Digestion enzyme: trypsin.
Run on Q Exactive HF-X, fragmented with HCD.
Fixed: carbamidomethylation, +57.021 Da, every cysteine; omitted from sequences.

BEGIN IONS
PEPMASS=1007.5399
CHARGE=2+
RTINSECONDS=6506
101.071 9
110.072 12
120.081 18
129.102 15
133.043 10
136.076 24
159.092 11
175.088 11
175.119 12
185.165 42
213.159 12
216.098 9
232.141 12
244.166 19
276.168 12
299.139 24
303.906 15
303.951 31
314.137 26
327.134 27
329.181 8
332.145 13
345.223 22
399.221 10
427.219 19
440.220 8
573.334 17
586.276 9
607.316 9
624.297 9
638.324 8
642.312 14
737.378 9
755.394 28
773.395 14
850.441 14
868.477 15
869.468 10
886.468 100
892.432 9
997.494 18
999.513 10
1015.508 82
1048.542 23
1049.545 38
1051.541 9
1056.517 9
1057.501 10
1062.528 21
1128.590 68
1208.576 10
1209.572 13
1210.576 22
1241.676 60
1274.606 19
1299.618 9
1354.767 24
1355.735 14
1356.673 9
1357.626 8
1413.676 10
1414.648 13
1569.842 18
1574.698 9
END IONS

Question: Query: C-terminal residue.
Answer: Arginine (R)

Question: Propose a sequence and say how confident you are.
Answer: ETTISQLLIEPTDLDIGR 99%

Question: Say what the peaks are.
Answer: y1 = 175.12 | y2 = 232.14 | y3 = 345.22 | y5 = 573.33 | y8 = 886.47 | y9 = 1015.51 | y10 = 1128.59 | y11 = 1241.68 | y12 = 1354.77 | y14 = 1569.84 | b3 = 332.15 | b7 = 773.40 | y9-H2O = 997.49 | b3-H2O = 314.14 | b4-H2O = 427.22 | b6-H2O = 642.31 | b7-H2O = 755.39 | b8-H2O = 868.48 | b8-NH3 = 869.47 | internal SQ = 216.10 | internal ISQ = 329.18 | internal LDIG = 399.22 | Imm-Q = 101.07
Likely interfering peptide: YYLCGFCPAELFTNTR [z=2] - y2 = 276.17 | b2 = 327.13 | b3 = 440.22 | y5 = 638.32 | y9 = 1048.54 | y10 = 1208.58